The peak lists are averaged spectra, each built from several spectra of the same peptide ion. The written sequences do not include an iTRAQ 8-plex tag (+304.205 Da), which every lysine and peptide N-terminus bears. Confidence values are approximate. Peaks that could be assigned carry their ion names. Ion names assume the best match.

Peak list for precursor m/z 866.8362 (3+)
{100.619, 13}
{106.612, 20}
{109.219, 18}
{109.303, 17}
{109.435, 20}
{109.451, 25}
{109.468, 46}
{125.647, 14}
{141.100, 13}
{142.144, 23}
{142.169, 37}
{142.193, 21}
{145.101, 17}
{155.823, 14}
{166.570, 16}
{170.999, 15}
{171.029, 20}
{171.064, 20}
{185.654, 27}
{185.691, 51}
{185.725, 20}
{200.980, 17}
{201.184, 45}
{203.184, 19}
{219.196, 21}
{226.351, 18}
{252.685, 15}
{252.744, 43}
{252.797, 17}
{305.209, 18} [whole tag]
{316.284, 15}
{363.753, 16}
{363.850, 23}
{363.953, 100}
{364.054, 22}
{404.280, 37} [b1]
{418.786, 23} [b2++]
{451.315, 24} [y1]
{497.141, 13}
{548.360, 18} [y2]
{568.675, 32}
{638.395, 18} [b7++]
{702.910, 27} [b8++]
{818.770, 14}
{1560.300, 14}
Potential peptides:
1. VKPSSPAELESLM(+15.99)GPK (confidence 90%)
Monoisotopic mass: 2597.4867 Da
Intensity explained: 15%
Cleavages seen: 6 of 15
Source protein: Glycine cleavage system H protein 1, mitochondrial (GDH1, P25855)
Residues the ladder does not order: P3-A7, L9-G14

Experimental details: Taxonomy: Arabidopsis thaliana. Fragmentation | HCD.